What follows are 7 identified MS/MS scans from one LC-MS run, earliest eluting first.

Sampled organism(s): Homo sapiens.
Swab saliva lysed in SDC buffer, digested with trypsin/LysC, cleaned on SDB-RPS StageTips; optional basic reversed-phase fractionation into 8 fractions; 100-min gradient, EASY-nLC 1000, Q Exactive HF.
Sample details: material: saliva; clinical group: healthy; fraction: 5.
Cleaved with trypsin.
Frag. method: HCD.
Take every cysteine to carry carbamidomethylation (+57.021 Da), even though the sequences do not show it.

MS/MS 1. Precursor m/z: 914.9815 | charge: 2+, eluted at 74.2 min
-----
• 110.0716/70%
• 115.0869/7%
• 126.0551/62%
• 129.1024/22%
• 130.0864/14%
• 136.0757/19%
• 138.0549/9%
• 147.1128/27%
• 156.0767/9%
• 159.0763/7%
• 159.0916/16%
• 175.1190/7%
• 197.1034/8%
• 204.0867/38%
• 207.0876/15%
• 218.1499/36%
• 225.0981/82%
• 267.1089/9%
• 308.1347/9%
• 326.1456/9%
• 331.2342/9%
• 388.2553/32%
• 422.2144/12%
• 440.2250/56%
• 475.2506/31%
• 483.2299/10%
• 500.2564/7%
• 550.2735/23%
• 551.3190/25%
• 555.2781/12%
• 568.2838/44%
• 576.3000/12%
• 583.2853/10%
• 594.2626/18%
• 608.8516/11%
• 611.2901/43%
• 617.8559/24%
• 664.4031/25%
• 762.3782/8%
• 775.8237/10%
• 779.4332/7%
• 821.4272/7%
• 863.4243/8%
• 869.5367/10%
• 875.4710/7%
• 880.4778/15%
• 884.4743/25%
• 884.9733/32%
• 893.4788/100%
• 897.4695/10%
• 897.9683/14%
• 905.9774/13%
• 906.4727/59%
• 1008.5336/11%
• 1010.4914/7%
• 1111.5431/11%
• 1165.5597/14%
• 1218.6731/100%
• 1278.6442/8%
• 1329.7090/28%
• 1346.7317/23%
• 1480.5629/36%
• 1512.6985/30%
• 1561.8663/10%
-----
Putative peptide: HSTR(+0.98)QPLQTDIYGLAK
Probability correct: 0.99
From protein: Ceramide synthase 3 (CERS3, Q8IU89) | Protein's organism: Homo sapiens
What each peak is: 1218.6731: y11 | 225.0981: b2 | 110.0716: immonium H | 906.4727: parent-NH3²⁺ | 611.2901: b5 | 218.1499: y2 | 388.2553: y4 | 475.2506: b8²⁺ | 1329.7090: y12-NH3 | 147.1128: y1 | 664.4031: y6 | 551.3190: y5 | 1346.7317: y12 | 129.1024: y1-H2O | 136.0757: immonium Y | 594.2626: b5-NH3 | 207.0876: b2-H2O | 880.4778: y8 | 1165.5597: b10 | 130.0864: y1-NH3 | 905.9774: parent-H2O²⁺ | 555.2781: int(PLQTD) | 1008.5336: y9 | 483.2299: b4 | 583.2853: b10²⁺ | 308.1347: b3-H2O | 331.2342: y3 | 326.1456: b3 | 197.1034: a2 | 1278.6442: b11 | 779.4332: y7 | 821.4272: b7

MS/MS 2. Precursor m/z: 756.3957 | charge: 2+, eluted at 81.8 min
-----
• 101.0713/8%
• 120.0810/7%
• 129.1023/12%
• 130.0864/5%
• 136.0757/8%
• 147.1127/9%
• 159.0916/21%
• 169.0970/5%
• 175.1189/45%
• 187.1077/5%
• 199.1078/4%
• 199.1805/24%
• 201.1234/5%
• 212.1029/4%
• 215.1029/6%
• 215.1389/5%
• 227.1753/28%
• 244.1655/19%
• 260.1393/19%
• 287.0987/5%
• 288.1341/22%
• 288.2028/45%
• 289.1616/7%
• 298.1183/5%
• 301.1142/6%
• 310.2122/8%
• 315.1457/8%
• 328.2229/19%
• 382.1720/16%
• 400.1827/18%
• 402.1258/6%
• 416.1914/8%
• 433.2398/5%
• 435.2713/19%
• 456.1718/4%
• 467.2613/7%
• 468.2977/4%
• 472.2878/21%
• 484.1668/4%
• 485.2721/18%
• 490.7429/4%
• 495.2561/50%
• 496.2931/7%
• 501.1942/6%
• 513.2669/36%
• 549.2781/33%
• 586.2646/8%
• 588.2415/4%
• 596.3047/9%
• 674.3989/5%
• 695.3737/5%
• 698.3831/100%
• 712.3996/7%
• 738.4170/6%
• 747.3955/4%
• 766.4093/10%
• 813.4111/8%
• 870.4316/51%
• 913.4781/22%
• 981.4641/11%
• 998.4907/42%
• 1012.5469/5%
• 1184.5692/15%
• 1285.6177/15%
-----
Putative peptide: LLTWQGDPEPTVR
Probability correct: 0.99
From protein: Maestro heat-like repeat-containing protein family member 6 (MROH6, A6NGR9) | Protein's organism: Homo sapiens
What each peak is: 698.3831: y6 | 870.4316: y8 | 175.1189: y1 | 998.4907: y9 | 227.1753: b2 | 199.1805: a2 | 288.1341: int(TW) | 159.0916: immonium W | 472.2878: y4 | 260.1393: int(TW-CO) | 328.2229: b3 | 1184.5692: y10 | 1285.6177: y11 | 981.4641: y9-NH3 | 813.4111: y7 | 315.1457: int(WQ) | 101.0713: immonium Q | 416.1914: int(TWQ) | 310.2122: b3-H2O | 496.2931: b4-H2O | 301.1142: int(QGD) | 215.1389: int(LT) | 201.1234: int(TV) | 490.7429: y9-H2O²⁺ | 199.1078: int(PT) | 747.3955: parent-H2O²⁺

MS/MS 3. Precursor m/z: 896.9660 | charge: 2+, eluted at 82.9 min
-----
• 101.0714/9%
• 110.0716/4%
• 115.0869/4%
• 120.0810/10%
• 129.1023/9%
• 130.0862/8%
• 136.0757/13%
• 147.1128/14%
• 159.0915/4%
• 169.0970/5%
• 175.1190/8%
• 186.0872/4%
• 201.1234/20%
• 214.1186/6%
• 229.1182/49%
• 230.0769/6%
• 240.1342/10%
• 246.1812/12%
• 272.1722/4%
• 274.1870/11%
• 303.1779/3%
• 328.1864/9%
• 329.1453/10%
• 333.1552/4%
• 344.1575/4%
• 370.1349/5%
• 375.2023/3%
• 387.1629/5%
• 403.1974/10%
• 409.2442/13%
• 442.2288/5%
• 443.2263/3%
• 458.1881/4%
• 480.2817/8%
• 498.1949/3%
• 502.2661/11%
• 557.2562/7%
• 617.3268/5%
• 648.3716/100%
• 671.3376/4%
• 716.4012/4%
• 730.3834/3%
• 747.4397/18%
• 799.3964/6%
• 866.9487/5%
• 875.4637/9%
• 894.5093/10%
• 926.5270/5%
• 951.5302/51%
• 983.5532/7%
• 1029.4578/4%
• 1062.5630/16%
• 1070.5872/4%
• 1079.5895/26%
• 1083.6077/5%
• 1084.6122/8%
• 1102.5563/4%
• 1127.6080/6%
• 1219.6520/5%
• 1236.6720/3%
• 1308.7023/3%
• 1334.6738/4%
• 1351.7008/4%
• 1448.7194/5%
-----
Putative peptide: VEVNDR(+0.98)QGFVPAAYVK
Probability correct: 0.99
From protein: Spectrin alpha chain, non-erythrocytic 1 (SPTAN1, Q13813) | Protein's organism: Homo sapiens
What each peak is: 648.3716: y6 | 951.5302: y9 | 229.1182: b2 | 1079.5895: y10 | 201.1234: a2 | 747.4397: y7 | 1062.5630: y10-NH3 | 147.1128: y1 | 136.0757: immonium Y | 409.2442: y3 | 246.1812: y2 | 502.2661: int(PAAYV) | 403.1974: int(PAAY) | 329.1453: int(VND) | 120.0810: immonium F | 240.1342: int(PAA) | 894.5093: y8 | 328.1864: b3 | 101.0714: immonium Q | 129.1023: y1-H2O | 480.2817: y4 | 130.0862: y1-NH3 | 557.2562: b5 | 230.0769: int(ND) | 214.1186: int(VN) | 387.1629: int(NDR(+0.98)) | 442.2288: b4 | 169.0970: int(PA) | 1448.7194: y13-NH3 | 1219.6520: y11-NH3 | 333.1552: int(QGF) | 1334.6738: y12-NH3 | 1029.4578: b9-NH3 | 186.0872: int(QG) | 1351.7008: y12 | 458.1881: int(EVND) | 1236.6720: y11

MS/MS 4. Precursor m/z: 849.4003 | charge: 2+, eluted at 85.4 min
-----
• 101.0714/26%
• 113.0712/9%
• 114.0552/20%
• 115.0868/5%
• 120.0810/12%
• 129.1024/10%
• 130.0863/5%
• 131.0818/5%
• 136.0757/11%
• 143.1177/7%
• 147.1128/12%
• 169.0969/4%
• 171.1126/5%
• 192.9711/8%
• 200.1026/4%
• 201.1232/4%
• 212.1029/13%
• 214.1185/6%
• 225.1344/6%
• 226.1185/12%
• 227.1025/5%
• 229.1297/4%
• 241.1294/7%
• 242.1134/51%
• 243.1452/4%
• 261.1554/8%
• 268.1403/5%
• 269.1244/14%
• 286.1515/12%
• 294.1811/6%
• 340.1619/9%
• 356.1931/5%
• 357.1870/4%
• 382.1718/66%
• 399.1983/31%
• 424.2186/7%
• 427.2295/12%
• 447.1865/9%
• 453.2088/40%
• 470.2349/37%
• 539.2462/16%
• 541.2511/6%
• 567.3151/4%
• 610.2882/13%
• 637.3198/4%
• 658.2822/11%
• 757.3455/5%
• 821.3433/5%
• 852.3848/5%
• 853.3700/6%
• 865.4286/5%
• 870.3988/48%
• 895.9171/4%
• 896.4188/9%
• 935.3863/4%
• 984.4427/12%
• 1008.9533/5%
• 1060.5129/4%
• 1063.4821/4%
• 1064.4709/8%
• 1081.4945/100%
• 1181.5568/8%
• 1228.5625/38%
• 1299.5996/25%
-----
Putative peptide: (+43.01)-AQRAFPNPYADYNK
Probability correct: 0.90
From protein: Glutathione S-transferase LANCL1 (LANCL1, O43813) | Protein's organism: Homo sapiens
What each peak is: 1081.4945: y9 | 870.3988: y7 | 1228.5625: y10 | 101.0714: immonium Q | 1299.5996: y11 | 539.2462: y4 | 610.2882: y5 | 147.1128: y1 | 120.0810: immonium F | 984.4427: y8 | 136.0757: immonium Y | 658.2822: int(PNPYAD) | 129.1024: y1-H2O | 447.1865: int(PYAD) | 261.1554: y2 | 1064.4709: y9-NH3 | 424.2186: y3 | 853.3700: y7-NH3 | 541.2511: y9²⁺ | 130.0863: y1-NH3 | 852.3848: y7-H2O | 243.1452: y2-H2O | 1063.4821: y9-H2O

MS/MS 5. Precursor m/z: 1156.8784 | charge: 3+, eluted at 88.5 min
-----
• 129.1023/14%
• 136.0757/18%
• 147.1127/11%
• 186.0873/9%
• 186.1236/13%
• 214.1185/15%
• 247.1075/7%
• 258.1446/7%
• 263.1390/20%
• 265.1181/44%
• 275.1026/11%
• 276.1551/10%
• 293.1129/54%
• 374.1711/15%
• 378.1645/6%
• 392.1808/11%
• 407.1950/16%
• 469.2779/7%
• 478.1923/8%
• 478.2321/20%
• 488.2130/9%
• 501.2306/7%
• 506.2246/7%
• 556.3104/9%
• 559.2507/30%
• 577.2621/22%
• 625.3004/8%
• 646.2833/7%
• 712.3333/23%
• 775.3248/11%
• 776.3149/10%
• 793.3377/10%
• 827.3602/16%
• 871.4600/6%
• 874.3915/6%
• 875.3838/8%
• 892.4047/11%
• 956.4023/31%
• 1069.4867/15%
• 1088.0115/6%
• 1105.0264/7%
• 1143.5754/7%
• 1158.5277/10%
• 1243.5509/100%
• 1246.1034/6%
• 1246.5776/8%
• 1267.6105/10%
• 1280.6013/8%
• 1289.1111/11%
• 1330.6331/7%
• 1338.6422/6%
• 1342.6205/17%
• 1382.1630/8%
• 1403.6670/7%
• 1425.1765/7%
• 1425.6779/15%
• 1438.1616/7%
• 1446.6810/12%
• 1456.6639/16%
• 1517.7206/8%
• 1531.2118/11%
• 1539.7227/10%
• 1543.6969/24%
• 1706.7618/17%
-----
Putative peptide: EYVNASEVSSGKPVSAR(+0.98)YSNVSSIEDSFAMEK
Probability correct: 0.95
From protein: Zinc finger protein 185 (ZNF185, O15231) | Protein's organism: Homo sapiens
What each peak is: 1243.5509: y11 | 293.1129: b2 | 265.1181: a2 | 956.4023: y8 | 559.2507: b5-H2O | 1543.6969: y14 | 712.3333: y6 | 577.2621: b5 | 263.1390: int(YV) | 478.2321: y4 | 136.0757: immonium Y | 1706.7618: y15 | 1342.6205: y12 | 827.3602: y7 | 407.1950: y3 | 1456.6639: y13 | 1069.4867: y9 | 214.1185: int(VN) | 374.1711: b3-H2O | 129.1023: y1-H2O | 186.1236: int(GK) | 1446.6810: y27²⁺ | 392.1808: b3 | 1289.1111: y24²⁺ | 775.3248: b7-H2O | 147.1127: y1 | 892.4047: b8 | 275.1026: b2-H2O | 793.3377: b7 | 276.1551: y2 | 776.3149: b7-NH3 | 488.2130: b4-H2O | 186.0873: int(NA) | 1517.7206: b15-NH3 | 875.3838: b8-NH3 | 625.3004: y5 | 1280.6013: y24-NH3²⁺ | 506.2246: b4 | 1105.0264: b21-NH3²⁺ | 1438.1616: y27-NH3²⁺ | 1330.6331: b13-H2O | 646.2833: b6-H2O | 258.1446: y2-H2O | 1338.6422: y25²⁺ | 874.3915: b8-H2O

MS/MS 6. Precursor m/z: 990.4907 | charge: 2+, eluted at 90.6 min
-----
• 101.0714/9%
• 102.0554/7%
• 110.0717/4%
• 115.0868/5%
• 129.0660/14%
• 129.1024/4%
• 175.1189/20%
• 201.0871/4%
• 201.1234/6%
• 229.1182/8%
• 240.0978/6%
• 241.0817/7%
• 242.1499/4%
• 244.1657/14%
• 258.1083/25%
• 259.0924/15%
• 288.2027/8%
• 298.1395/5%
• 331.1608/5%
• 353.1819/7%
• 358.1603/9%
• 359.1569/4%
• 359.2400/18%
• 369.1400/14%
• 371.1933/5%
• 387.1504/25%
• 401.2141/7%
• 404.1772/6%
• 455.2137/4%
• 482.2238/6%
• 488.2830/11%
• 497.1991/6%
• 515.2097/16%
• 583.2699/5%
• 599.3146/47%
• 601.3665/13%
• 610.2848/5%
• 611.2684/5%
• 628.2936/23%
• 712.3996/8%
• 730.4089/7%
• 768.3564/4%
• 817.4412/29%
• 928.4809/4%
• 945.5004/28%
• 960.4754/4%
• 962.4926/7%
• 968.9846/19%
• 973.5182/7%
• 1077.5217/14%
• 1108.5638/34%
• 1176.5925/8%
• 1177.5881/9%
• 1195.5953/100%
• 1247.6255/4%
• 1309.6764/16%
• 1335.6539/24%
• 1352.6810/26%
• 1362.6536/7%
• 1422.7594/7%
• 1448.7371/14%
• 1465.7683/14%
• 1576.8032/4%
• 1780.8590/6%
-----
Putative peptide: GAEEQLR(+0.98)SYQSELEALR
Probability correct: 0.99
From protein: Periplakin (PPL, O60437) | Protein's organism: Homo sapiens
What each peak is: 1195.5953: y10 | 1108.5638: y9 | 817.4412: y7 | 945.5004: y8 | 1352.6810: y11 | 387.1504: b4 | 258.1083: b3 | 1335.6539: y11-NH3 | 628.2936: b6 | 175.1189: y1 | 359.2400: y3 | 515.2097: b5 | 259.0924: int(EE) | 129.0660: b2 | 369.1400: b4-H2O | 1448.7371: y12-NH3 | 1465.7683: y12 | 601.3665: y5 | 488.2830: y4 | 101.0714: a2 | 1177.5881: y10-H2O | 288.2027: y2 | 712.3996: y6-H2O | 353.1819: int(EQL-H2O) | 730.4089: y6 | 102.0554: immonium E | 241.0817: int(EE-H2O) | 240.0978: b3-H2O | 497.1991: b5-H2O | 371.1933: int(EQL) | 611.2684: b6-NH3 | 610.2848: b6-H2O | 242.1499: int(QL) | 201.0871: int(AE) | 768.3564: b7-NH3 | 359.1569: a4 | 928.4809: y8-NH3 | 1576.8032: y13-NH3

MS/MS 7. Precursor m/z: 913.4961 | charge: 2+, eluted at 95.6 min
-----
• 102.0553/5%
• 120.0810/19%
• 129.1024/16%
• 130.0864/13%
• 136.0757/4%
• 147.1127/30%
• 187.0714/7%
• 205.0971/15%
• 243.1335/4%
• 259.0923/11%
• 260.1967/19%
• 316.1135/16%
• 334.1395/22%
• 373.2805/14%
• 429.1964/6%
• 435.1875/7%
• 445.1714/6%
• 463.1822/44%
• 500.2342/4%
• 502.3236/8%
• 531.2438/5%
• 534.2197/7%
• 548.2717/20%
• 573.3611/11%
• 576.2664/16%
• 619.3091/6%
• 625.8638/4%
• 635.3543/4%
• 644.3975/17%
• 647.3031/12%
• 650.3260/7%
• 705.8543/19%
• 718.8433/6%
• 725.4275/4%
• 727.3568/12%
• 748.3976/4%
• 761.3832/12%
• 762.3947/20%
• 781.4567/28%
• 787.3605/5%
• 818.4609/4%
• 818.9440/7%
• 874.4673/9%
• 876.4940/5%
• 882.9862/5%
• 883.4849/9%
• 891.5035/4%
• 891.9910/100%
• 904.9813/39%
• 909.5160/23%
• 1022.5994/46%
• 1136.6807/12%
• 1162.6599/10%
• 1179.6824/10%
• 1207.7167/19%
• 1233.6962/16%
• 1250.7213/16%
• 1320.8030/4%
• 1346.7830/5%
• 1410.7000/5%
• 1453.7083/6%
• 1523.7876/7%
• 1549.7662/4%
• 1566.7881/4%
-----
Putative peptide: FGEEIAR(+0.98)LQHAAELIK
Probability correct: 0.99
From protein: Programmed cell death 6-interacting protein (PDCD6IP, Q8WUM4) | Protein's organism: Homo sapiens
What each peak is: 1022.5994: y9 | 463.1822: b4 | 904.9813: parent-NH3²⁺ | 147.1127: y1 | 781.4567: y7 | 909.5160: y8 | 334.1395: b3 | 548.2717: a5 | 260.1967: y2 | 120.0810: immonium F | 644.3975: y6 | 316.1135: int(GEE) | 576.2664: b5 | 129.1024: y1-H2O | 1250.7213: y11 | 1233.6962: y11-NH3 | 205.0971: b2 | 373.2805: y3 | 130.0864: y1-NH3 | 647.3031: b6 | 727.3568: b13²⁺ | 573.3611: y5 | 259.0923: int(EE) | 1162.6599: y10-NH3 | 1179.6824: y10 | 502.3236: y4 | 187.0714: int(GE) | 435.1875: a4 | 429.1964: int(GEEI) | 445.1714: b4-H2O | 619.3091: a6 | 718.8433: b13-NH3²⁺ | 1453.7083: b13 | 102.0553: immonium E | 787.3605: b7-NH3 | 1346.7830: y12-NH3 | 1549.7662: b14-NH3 | 891.5035: y8-H2O | 1566.7881: b14 | 243.1335: int(EI) | 625.8638: y11²⁺